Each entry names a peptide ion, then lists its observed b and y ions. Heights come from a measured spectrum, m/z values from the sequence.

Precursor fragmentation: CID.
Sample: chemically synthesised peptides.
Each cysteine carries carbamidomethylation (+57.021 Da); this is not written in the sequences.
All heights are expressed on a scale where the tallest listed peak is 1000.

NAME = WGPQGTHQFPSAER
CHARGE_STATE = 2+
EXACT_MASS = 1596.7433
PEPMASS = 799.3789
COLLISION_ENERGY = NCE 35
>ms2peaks
add_peak(244.108, 11) b(2)
add_peak(304.162, 15) y(2)
add_peak(341.161, 18) b(3)
add_peak(375.199, 16) y(3)
add_peak(446.707, 3) b(8)^2+
add_peak(462.231, 38) y(4)
add_peak(469.219, 28) b(4)
add_peak(486.238, 11) y(8)^2+
add_peak(520.241, 3) b(9)^2+
add_peak(526.241, 16) b(5)
add_peak(559.283, 542) y(5)
add_peak(565.273, 28) y(10)^2+
add_peak(612.283, 4) b(11)^2+
add_peak(627.289, 20) b(6)
add_peak(629.302, 9) y(11)^2+
add_peak(647.802, 6) b(12)^2+
add_peak(677.829, 1000) y(12)^2+
add_peak(706.339, 733) y(13)^2+
add_peak(706.352, 733) y(6)
add_peak(712.323, 14) b(13)^2+
add_peak(764.347, 142) b(7)
add_peak(834.410, 231) y(7)
add_peak(892.406, 201) b(8)
add_peak(971.469, 289) y(8)
add_peak(1039.474, 333) b(9)
add_peak(1072.517, 112) y(9)
add_peak(1129.538, 249) y(10)
add_peak(1136.527, 18) b(10)
add_peak(1223.559, 8) b(11)
add_peak(1257.597, 26) y(11)
add_peak(1294.596, 28) b(12)
add_peak(1354.650, 14) y(12)
add_peak(1411.671, 6) y(13)
add_peak(1423.639, 74) b(13)

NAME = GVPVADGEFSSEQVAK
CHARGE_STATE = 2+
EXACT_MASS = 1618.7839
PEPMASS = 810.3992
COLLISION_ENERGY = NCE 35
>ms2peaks
add_peak(254.150, 1) b(3)
add_peak(317.218, 5) y(3)
add_peak(353.218, 5) b(4)
add_peak(424.255, 12) b(5)
add_peak(445.277, 10) y(4)
add_peak(448.230, 1) y(8)^2+
add_peak(512.751, 1) y(9)^2+
add_peak(539.282, 8) b(6)
add_peak(541.262, 1) y(10)^2+
add_peak(574.320, 10) y(5)
add_peak(596.304, 4) b(7)
add_peak(598.775, 1) y(11)^2+
add_peak(634.294, 3) y(12)^2+
add_peak(661.352, 30) y(6)
add_peak(683.828, 1) y(13)^2+
add_peak(725.346, 28) b(8)
add_peak(732.354, 1000) y(14)^2+
add_peak(748.384, 60) y(7)
add_peak(781.888, 1) y(15)^2+
add_peak(872.415, 25) b(9)
add_peak(895.452, 64) y(8)
add_peak(959.447, 17) b(10)
add_peak(1024.495, 15) y(9)
add_peak(1046.479, 8) b(11)
add_peak(1081.516, 63) y(10)
add_peak(1175.521, 11) b(12)
add_peak(1196.543, 54) y(11)
add_peak(1267.580, 57) y(12)
add_peak(1303.580, 11) b(13)
add_peak(1366.649, 7) y(13)
add_peak(1402.649, 24) b(14)
add_peak(1463.701, 11) y(14)
add_peak(1473.686, 18) b(15)

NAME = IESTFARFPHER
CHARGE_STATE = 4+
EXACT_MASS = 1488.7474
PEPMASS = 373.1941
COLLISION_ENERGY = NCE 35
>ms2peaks
add_peak(152.584, 3) y(2)^2+
add_peak(175.119, 15) y(1)
add_peak(180.096, 2) y(4)^3+
add_peak(221.114, 6) y(3)^2+
add_peak(229.119, 2) y(5)^3+
add_peak(243.134, 336) b(2)
add_peak(269.640, 23) y(4)^2+
add_peak(281.152, 1) y(6)^3+
add_peak(304.162, 43) y(2)
add_peak(330.166, 10) b(3)
add_peak(343.174, 12) y(5)^2+
add_peak(387.537, 135) y(9)^3+
add_peak(396.205, 56) b(10)^3+
add_peak(403.214, 4) b(7)^2+
add_peak(421.225, 63) y(6)^2+
add_peak(431.214, 7) b(4)
add_peak(439.219, 14) b(11)^3+
add_peak(441.220, 72) y(3)
add_peak(456.744, 296) y(7)^2+
add_peak(459.562, 863) y(11)^3+
add_peak(476.748, 5) b(8)^2+
add_peak(525.274, 3) b(9)^2+
add_peak(530.278, 1000) y(8)^2+
add_peak(538.273, 37) y(4)
add_peak(578.282, 2) b(5)
add_peak(580.802, 104) y(9)^2+
add_peak(593.804, 2) b(10)^2+
add_peak(624.318, 33) y(10)^2+
add_peak(649.319, 1) b(6)
add_peak(658.325, 1) b(11)^2+
add_peak(685.342, 5) y(5)
add_peak(805.420, 1) b(7)
add_peak(841.443, 1) y(6)
add_peak(952.489, 1) b(8)

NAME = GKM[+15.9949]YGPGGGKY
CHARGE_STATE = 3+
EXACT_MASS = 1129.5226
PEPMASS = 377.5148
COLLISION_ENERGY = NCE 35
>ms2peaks
add_peak(167.083, 3) b(3)^2+
add_peak(182.081, 83) y(1)
add_peak(184.102, 7) y(3)^2+
add_peak(186.124, 45) b(2)
add_peak(212.613, 43) y(4)^2+
add_peak(277.126, 108) b(5)^2+
add_peak(289.650, 1000) y(6)^2+
add_peak(310.176, 13) y(2)
add_peak(318.161, 245) y(7)^2+
add_peak(325.652, 324) b(6)^2+
add_peak(333.159, 100) b(3)
add_peak(354.163, 164) b(7)^2+
add_peak(367.198, 49) y(3)
add_peak(399.693, 87) y(8)^2+
add_peak(411.184, 38) b(9)^2+
add_peak(424.219, 225) y(4)
add_peak(473.210, 126) y(9)^2+
add_peak(475.232, 107) b(10)^2+
add_peak(481.241, 520) y(5)
add_peak(496.222, 90) b(4)
add_peak(537.258, 22) y(10)^2+
add_peak(553.244, 273) b(5)
add_peak(578.293, 192) y(6)
add_peak(635.315, 10) y(7)
add_peak(650.297, 2) b(6)
add_peak(707.318, 14) b(7)
add_peak(764.340, 3) b(8)

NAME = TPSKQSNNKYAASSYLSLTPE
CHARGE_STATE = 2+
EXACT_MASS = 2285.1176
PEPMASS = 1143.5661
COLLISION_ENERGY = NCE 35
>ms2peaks
add_peak(346.161, 13) y(3)
add_peak(414.235, 8) b(4)
add_peak(459.245, 3) y(4)
add_peak(542.293, 10) b(5)
add_peak(546.277, 16) y(5)
add_peak(610.307, 3) b(11)^2+
add_peak(629.325, 7) b(6)
add_peak(659.361, 7) y(6)
add_peak(689.341, 7) b(13)^2+
add_peak(715.364, 1) y(13)^2+
add_peak(743.368, 6) b(7)
add_peak(772.386, 1) y(14)^2+
add_peak(814.389, 10) b(15)^2+
add_peak(822.424, 21) y(7)
add_peak(829.407, 6) y(15)^2+
add_peak(857.411, 15) b(8)
add_peak(870.931, 54) b(16)^2+
add_peak(872.923, 19) y(16)^2+
add_peak(909.456, 16) y(8)
add_peak(970.989, 197) b(18)^2+
add_peak(985.506, 39) b(9)
add_peak(996.488, 37) y(9)
add_peak(1001.000, 30) y(18)^2+
add_peak(1021.513, 1000) b(19)^2+
add_peak(1044.516, 33) y(19)^2+
add_peak(1067.526, 13) y(10)
add_peak(1070.039, 96) b(20)^2+
add_peak(1148.569, 20) b(10)
add_peak(1219.607, 63) b(11)
add_peak(1290.644, 78) b(12)
add_peak(1301.626, 8) y(12)
add_peak(1377.676, 45) b(13)
add_peak(1429.721, 7) y(13)
add_peak(1464.708, 27) b(14)
add_peak(1543.764, 5) y(14)
add_peak(1627.771, 28) b(15)
add_peak(1657.807, 3) y(15)
add_peak(1740.855, 84) b(16)
add_peak(1744.839, 6) y(16)
add_peak(1827.887, 8) b(17)
add_peak(1872.897, 5) y(17)
add_peak(1940.971, 37) b(18)

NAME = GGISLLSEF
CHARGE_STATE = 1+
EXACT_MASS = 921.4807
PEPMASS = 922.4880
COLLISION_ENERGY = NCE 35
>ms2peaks
add_peak(295.129, 9) y(2)
add_peak(315.166, 7) b(4)
add_peak(382.161, 94) y(3)
add_peak(428.250, 105) b(5)
add_peak(495.245, 287) y(4)
add_peak(541.334, 488) b(6)
add_peak(608.329, 612) y(5)
add_peak(628.366, 201) b(7)
add_peak(695.361, 79) y(6)
add_peak(757.409, 1000) b(8)
add_peak(865.467, 11) y(8)

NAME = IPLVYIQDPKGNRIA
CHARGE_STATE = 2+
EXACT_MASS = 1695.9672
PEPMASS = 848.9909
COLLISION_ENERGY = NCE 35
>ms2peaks
add_peak(324.228, 19) b(3)
add_peak(359.240, 7) y(3)
add_peak(378.230, 2) y(7)^2+
add_peak(423.297, 39) b(4)
add_peak(473.283, 66) y(4)
add_peak(530.305, 64) y(5)
add_peak(556.315, 12) y(10)^2+
add_peak(584.342, 4) b(10)^2+
add_peak(586.360, 129) b(5)
add_peak(637.846, 34) y(11)^2+
add_peak(658.399, 27) y(6)
add_peak(687.380, 67) y(12)^2+
add_peak(699.444, 89) b(6)
add_peak(743.922, 36) y(13)^2+
add_peak(747.925, 113) b(13)^2+
add_peak(755.452, 1000) y(7)
add_peak(792.449, 216) y(14)^2+
add_peak(804.467, 298) b(14)^2+
add_peak(827.503, 123) b(7)
add_peak(870.479, 82) y(8)
add_peak(942.529, 544) b(8)
add_peak(998.538, 149) y(9)
add_peak(1039.582, 15) b(9)
add_peak(1111.622, 140) y(10)
add_peak(1167.677, 29) b(10)
add_peak(1224.699, 12) b(11)
add_peak(1274.685, 163) y(11)
add_peak(1338.742, 8) b(12)
add_peak(1373.754, 32) y(12)
add_peak(1486.838, 19) y(13)
add_peak(1494.843, 2) b(13)
add_peak(1583.890, 2) y(14)

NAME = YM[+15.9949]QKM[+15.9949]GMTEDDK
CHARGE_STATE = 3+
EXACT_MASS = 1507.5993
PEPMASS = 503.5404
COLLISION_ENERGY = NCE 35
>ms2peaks
add_peak(147.113, 30) y(1)
add_peak(189.087, 4) y(3)^2+
add_peak(253.608, 3) y(4)^2+
add_peak(262.140, 588) y(2)
add_peak(284.133, 3) b(4)^2+
add_peak(304.132, 29) y(5)^2+
add_peak(311.106, 142) b(2)
add_peak(357.651, 39) b(5)^2+
add_peak(369.652, 16) y(6)^2+
add_peak(377.167, 64) y(3)
add_peak(386.162, 41) b(6)^2+
add_peak(439.165, 57) b(3)
add_peak(451.682, 94) b(7)^2+
add_peak(471.681, 73) y(8)^2+
add_peak(506.209, 4) y(4)
add_peak(535.728, 81) y(9)^2+
add_peak(566.727, 26) b(9)^2+
add_peak(567.260, 112) b(4)
add_peak(599.758, 440) y(10)^2+
add_peak(607.257, 457) y(5)
add_peak(624.241, 1000) b(10)^2+
add_peak(673.275, 299) y(11)^2+
add_peak(681.754, 94) b(11)^2+
add_peak(714.295, 24) b(5)
add_peak(738.297, 40) y(6)
add_peak(771.316, 21) b(6)
add_peak(795.319, 128) y(7)
add_peak(902.357, 56) b(7)
add_peak(942.354, 13) y(8)
add_peak(1003.405, 5) b(8)
add_peak(1070.449, 3) y(9)
add_peak(1132.447, 1) b(9)
add_peak(1247.474, 1) b(10)

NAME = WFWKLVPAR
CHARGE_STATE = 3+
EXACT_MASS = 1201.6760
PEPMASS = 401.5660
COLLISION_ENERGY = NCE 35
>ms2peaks
add_peak(172.108, 120) y(3)^2+
add_peak(175.119, 22) y(1)
add_peak(221.642, 7) y(4)^2+
add_peak(246.156, 28) y(2)
add_peak(278.184, 8) y(5)^2+
add_peak(324.668, 22) b(4)^2+
add_peak(334.155, 53) b(2)
add_peak(342.232, 21) y(6)^2+
add_peak(343.209, 1000) y(3)
add_peak(381.210, 38) b(5)^2+
add_peak(430.745, 417) b(6)^2+
add_peak(435.271, 182) y(7)^2+
add_peak(442.277, 28) y(4)
add_peak(479.271, 5) b(7)^2+
add_peak(508.806, 83) y(8)^2+
add_peak(520.234, 15) b(3)
add_peak(555.361, 10) y(5)
add_peak(648.329, 21) b(4)
add_peak(683.456, 1) y(6)
add_peak(761.413, 89) b(5)
add_peak(860.482, 33) b(6)

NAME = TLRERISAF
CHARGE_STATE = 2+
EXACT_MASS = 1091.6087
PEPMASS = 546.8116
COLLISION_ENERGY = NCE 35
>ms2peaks
add_peak(166.086, 234) y(1)
add_peak(215.139, 82) b(2)
add_peak(237.123, 139) y(2)
add_peak(297.174, 12) y(5)^2+
add_peak(324.155, 35) y(3)
add_peak(328.696, 337) b(5)^2+
add_peak(371.240, 226) b(3)
add_peak(385.238, 51) b(6)^2+
add_peak(428.754, 250) b(7)^2+
add_peak(437.239, 82) y(4)
add_peak(439.746, 160) y(7)^2+
add_peak(464.272, 1000) b(8)^2+
add_peak(496.288, 138) y(8)^2+
add_peak(500.283, 356) b(4)
add_peak(593.341, 420) y(5)
add_peak(656.384, 51) b(5)
add_peak(722.383, 518) y(6)
add_peak(856.500, 7) b(7)
add_peak(878.484, 22) y(7)
add_peak(927.537, 182) b(8)

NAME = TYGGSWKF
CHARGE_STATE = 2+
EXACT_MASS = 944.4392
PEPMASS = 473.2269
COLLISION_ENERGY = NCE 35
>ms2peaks
add_peak(166.086, 116) y(1)
add_peak(265.118, 283) b(2)
add_peak(284.150, 1) y(4)^2+
add_peak(294.181, 28) y(2)
add_peak(322.140, 31) b(3)
add_peak(379.161, 10) b(4)
add_peak(390.687, 110) b(7)^2+
add_peak(422.703, 21) y(7)^2+
add_peak(466.193, 7) b(5)
add_peak(480.261, 14) y(3)
add_peak(567.293, 19) y(4)
add_peak(624.314, 45) y(5)
add_peak(652.273, 43) b(6)
add_peak(681.336, 1000) y(6)
add_peak(780.367, 214) b(7)
add_peak(844.399, 15) y(7)

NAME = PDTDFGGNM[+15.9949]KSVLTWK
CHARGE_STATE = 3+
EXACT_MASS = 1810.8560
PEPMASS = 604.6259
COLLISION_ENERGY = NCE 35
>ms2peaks
add_peak(213.087, 88) b(2)
add_peak(274.166, 3) y(4)^2+
add_peak(314.135, 38) b(3)
add_peak(323.700, 2) y(5)^2+
add_peak(333.192, 38) y(2)
add_peak(367.216, 6) y(6)^2+
add_peak(429.162, 120) b(4)
add_peak(431.263, 15) y(7)^2+
add_peak(434.240, 44) y(3)
add_peak(504.781, 41) y(8)^2+
add_peak(540.227, 22) b(10)^2+
add_peak(547.324, 76) y(4)
add_peak(561.802, 30) y(9)^2+
add_peak(576.230, 104) b(5)
add_peak(583.743, 1000) b(11)^2+
add_peak(590.313, 76) y(10)^2+
add_peak(618.824, 161) y(11)^2+
add_peak(633.251, 21) b(6)
add_peak(633.277, 21) b(12)^2+
add_peak(646.392, 42) y(5)
add_peak(689.819, 11) b(13)^2+
add_peak(690.273, 20) b(7)
add_peak(692.358, 540) y(12)^2+
add_peak(733.424, 141) y(6)
add_peak(749.872, 197) y(13)^2+
add_peak(800.395, 909) y(14)^2+
add_peak(804.316, 31) b(8)
add_peak(833.383, 25) b(15)^2+
add_peak(857.909, 552) y(15)^2+
add_peak(861.519, 35) y(7)
add_peak(951.351, 10) b(9)
add_peak(1008.555, 6) y(8)
add_peak(1079.446, 9) b(10)
add_peak(1122.598, 2) y(9)
add_peak(1166.478, 10) b(11)
add_peak(1179.619, 2) y(10)
add_peak(1236.641, 6) y(11)
add_peak(1265.547, 3) b(12)
add_peak(1378.631, 1) b(13)
add_peak(1383.709, 1) y(12)
add_peak(1479.678, 1) b(14)